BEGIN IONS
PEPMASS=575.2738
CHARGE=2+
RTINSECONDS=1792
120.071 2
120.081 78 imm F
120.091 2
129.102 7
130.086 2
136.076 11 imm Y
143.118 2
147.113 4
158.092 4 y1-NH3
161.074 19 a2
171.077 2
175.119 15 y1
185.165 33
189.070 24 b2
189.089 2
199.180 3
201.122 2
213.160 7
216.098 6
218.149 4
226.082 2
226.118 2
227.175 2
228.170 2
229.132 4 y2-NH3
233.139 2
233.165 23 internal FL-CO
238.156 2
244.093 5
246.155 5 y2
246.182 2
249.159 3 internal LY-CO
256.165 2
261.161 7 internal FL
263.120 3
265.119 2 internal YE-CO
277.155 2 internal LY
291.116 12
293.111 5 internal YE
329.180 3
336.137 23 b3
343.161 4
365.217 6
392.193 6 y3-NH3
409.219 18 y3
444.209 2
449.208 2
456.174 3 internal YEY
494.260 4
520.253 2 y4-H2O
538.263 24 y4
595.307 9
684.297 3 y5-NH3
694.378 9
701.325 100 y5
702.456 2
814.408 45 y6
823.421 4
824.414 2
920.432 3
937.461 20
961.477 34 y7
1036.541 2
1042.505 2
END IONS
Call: GMFLYEYAR (0.99)
PTMs: none
Chemical formula: C54H76N12O14S
Precursor error: +0.5 ppm
Cleavages seen: 7 of 8
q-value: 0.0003
Protein: Albumin (ALB, P02768)
Position in protein: 352-360
Neutral mass: 1148.533 Da
Specificity: one end was not made by the enzyme

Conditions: This one is from Homo sapiens. Experimental condition: material: cord blood serum; clinical group: HLA-conferred type 1 diabetes risk; time: birth. Proteins were digested with trypsin. Tandem mass spectra were obtained on Q Exactive HF by means of HCD fragmentation.